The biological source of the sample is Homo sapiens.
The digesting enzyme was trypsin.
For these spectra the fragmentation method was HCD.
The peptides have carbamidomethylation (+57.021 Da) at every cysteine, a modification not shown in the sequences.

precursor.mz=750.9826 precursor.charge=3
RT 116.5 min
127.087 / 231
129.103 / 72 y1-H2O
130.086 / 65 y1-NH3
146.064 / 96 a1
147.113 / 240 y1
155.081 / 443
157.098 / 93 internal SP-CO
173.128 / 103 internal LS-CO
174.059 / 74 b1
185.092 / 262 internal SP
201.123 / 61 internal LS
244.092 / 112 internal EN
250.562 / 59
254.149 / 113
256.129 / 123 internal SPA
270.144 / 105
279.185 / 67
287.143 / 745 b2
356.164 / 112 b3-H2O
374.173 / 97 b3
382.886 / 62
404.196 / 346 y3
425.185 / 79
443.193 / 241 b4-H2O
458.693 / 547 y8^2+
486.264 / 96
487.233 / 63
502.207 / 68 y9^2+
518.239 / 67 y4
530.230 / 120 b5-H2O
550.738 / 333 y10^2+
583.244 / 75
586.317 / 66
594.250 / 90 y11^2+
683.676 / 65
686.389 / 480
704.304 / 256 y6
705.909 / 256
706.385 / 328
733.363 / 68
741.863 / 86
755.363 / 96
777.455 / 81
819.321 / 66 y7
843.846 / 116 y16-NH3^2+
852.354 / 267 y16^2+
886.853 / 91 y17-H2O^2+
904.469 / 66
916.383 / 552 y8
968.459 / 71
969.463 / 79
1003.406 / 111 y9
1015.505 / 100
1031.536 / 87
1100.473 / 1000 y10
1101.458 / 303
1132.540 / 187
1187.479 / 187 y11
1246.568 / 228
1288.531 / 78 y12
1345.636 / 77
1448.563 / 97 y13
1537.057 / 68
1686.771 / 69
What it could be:
  [+42.0106]-MLSSSPASCTSPSPDGENPCK	0.99
Mods: acetylation on the N-terminus; Elemental formula: C89H143N25O37S3; Calculated mass: 2249.9239 Da; Mass error: +0.9 ppm; Matched intensity: 62%; Taxon: Homo sapiens